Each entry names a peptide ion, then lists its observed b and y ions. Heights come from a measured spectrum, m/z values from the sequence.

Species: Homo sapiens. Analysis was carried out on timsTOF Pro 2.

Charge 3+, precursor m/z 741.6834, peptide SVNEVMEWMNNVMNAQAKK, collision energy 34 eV
(847.894, 999)(y14^2+) (1018.971, 911)(y17^2+) (717.853, 759)(y12^2+)
(897.428, 707)(y15^2+) (660.302, 631)(b6) (301.151, 619)(b3)
(624.813, 602)(y11^2+) (275.208, 584)(y2) (782.374, 508)(y13^2+)
(529.262, 502)(b5) (889.492, 409)(y8) (430.193, 374)(b4)
(474.303, 374)(y4) (790.424, 333)(y7) (545.341, 315)(y5)
(659.383, 304)(y6) (1003.535, 275)(y9) (1248.619, 269)(y11)
(1117.578, 228)(y10) (1434.698, 175)(y12) (1334.550, 164)(b11)
(961.950, 58)(y16^2+)

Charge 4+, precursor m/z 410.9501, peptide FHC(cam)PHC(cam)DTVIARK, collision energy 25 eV
(487.335, 999)(y4) (374.251, 631)(y3) (477.671, 608)(b7^2+)
(634.271, 534)(b10^2+) (445.165, 500)(b3) (481.758, 476)(y8^2+)
(528.195, 476)(b8^2+) (839.308, 453)(b6) (687.451, 399)(y6)
(679.277, 395)(b5) (586.404, 376)(y5) (802.478, 356)(y7)
(1055.382, 356)(b8) (285.135, 333)(b2) (954.335, 318)(b7)
(962.509, 314)(y8) (303.214, 97)(y2)

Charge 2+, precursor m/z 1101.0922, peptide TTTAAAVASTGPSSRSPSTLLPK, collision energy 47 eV
(357.250, 999)(y3) (517.262, 689)(b6) (616.330, 659)(b7)
(842.498, 350)(y8) (1269.716, 100)(y12) (470.334, 90)(y4)

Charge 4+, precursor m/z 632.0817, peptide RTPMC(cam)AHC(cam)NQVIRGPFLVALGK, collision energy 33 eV
(317.218, 999)(y3) (628.758, 975)(b10^2+) (486.249, 920)(b4)
(635.406, 877)(y12^2+) (905.001, 871)(y16^2+) (422.768, 798)(y8^2+)
(359.162, 731)(b6^2+) (1019.998, 688)(b17^2+) (1105.051, 682)(b19^2+)
(841.395, 603)(b14^2+) (600.408, 591)(y6) (1069.532, 560)(b18^2+)
(836.472, 530)(y15^2+) (940.520, 524)(y17^2+) (427.692, 505)(b7^2+)
(487.324, 500)(y5) (388.255, 481)(y4) (812.885, 439)(b13^2+)
(646.280, 432)(b5) (901.551, 414)(y9) (747.476, 360)(y7)
(854.376, 335)(b7) (678.292, 274)(b11^2+) (717.317, 152)(b6)